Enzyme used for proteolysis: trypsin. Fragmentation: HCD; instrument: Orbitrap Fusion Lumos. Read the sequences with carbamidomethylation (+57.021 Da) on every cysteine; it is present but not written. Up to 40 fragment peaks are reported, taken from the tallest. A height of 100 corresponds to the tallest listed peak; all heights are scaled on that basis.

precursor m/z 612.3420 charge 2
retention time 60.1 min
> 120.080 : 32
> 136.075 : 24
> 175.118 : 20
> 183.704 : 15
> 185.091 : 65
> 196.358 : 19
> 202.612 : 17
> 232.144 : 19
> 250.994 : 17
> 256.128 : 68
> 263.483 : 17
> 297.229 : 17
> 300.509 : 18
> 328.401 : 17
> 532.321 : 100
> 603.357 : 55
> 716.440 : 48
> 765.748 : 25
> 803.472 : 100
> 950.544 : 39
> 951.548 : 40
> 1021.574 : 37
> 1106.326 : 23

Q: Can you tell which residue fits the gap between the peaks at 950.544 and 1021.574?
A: The difference is 71.030, which corresponds to alanine (A), residue mass 71.037.

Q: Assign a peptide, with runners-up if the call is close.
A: TTAFSLAPLFR (confidence 0.99)

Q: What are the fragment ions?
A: 120.080 [imm F]; 175.118 [y1]; 185.091 [b2-H2O]; 256.128 [b3-H2O]; 532.321 [y4]; 603.357 [y5]; 716.440 [y6]; 803.472 [y7]; 950.544 [y8]; 951.548 [y8 iso1]; 1021.574 [y9]